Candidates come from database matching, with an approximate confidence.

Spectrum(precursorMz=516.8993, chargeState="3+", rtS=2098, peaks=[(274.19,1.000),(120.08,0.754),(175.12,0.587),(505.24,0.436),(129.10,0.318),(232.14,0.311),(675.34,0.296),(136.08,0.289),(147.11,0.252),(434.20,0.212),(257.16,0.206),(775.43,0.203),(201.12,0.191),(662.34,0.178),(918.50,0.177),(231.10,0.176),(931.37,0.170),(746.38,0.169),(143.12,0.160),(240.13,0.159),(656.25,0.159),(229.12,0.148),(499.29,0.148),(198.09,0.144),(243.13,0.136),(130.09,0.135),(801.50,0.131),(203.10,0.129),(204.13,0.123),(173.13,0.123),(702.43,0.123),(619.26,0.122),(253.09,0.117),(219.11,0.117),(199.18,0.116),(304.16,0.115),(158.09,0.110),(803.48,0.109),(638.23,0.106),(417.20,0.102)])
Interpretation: DHVGC(+57.02)SFAGLASDGR
How sure: 99%
Mods: carbamidomethylation on C5
Chemical formula: C63H97N21O23S
Mass error: -1.7 ppm
Backbone bonds with an ion: 9 of 14
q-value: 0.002
Observed mass: 1547.676 Da
Termini: one end was not made by the enzyme
Order not fixed by the main ion series: D1-H2, V3-S6, S12-D13
Fragment ions:
y1: 175.12
y2: 232.14
y4: 434.20
y5: 505.24
y7: 675.34
y8: 746.38
b2: 253.09
b6: 656.25
b9: 931.37
y1-NH3: 158.09
b6-H2O: 638.23
imm. F: 120.08

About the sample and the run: Recorded for this sample: organism: Metallosphaera javensis and Candidatus Micrarchaeota ARM-1; material: whole cells; treatment: co-culture with symbiont ARM-1. Proteolysis was carried out with trypsin. Recorded with HCD fragmentation (instrument: Orbitrap Exploris 480).